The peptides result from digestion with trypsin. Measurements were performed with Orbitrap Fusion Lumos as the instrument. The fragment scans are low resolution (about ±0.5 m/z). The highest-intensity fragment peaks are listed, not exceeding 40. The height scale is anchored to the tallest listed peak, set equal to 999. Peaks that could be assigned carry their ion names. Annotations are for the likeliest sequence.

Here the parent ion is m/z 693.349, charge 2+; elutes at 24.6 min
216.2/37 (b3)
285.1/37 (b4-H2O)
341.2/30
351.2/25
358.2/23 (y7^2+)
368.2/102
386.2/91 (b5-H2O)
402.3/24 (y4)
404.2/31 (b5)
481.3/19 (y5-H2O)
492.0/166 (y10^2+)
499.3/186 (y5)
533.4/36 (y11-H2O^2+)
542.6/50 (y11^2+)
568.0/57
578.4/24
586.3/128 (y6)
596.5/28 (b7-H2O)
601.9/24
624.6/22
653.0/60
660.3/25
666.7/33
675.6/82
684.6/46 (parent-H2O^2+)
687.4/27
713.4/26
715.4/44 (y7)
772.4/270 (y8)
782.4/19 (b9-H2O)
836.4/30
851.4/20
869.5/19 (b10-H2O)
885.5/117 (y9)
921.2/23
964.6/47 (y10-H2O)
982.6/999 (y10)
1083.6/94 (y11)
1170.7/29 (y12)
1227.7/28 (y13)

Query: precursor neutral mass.
1384.683 Da; that is (m/z − 1.00728) times 2.

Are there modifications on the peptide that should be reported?
No modification to report.

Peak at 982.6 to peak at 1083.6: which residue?
Measured gap 101.0 versus residue mass 101.0: a match to threonine (T).

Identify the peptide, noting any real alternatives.
TGGSTPLGESPPSAK (confidence 99%)

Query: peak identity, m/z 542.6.
The ion y11^2+ gives the peak at m/z 542.6; it corresponds to the last 11 residues (TPLGESPPSAK), charge 2+.

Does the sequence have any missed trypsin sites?
The peptide contains none.